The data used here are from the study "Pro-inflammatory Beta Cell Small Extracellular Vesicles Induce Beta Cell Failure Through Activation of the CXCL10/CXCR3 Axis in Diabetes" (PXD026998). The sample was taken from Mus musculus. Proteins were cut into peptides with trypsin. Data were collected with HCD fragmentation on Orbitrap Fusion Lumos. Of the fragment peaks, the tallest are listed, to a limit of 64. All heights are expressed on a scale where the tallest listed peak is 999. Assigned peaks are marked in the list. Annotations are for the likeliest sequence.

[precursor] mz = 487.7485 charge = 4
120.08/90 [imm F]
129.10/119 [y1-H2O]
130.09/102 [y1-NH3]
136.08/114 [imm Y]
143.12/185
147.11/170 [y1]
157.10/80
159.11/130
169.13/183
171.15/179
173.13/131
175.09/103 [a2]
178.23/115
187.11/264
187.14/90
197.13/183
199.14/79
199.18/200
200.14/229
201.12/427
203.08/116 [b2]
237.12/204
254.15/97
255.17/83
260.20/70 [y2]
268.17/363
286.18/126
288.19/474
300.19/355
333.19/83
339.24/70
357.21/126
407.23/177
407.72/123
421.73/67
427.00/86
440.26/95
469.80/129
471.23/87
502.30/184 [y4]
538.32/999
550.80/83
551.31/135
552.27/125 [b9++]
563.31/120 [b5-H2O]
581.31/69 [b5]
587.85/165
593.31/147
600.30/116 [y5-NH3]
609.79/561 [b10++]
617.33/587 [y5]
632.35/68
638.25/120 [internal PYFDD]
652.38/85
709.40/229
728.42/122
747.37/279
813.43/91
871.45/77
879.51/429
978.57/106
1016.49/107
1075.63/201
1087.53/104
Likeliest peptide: MALKHPYFDDLDNQIK
Confidence: 99%
PTMs: none; Molecular formula: C88H134N22O26S; Monoisotopic mass: 1946.9560 Da; Precursor mass error: +4.5 ppm; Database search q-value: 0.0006
Probably mixed in: VSVVPVGIGPHASLK/3 at m/z 487.29, with b2 187.11, b3 286.18, y6 652.38, y7 709.40, y9 879.51, y10 978.57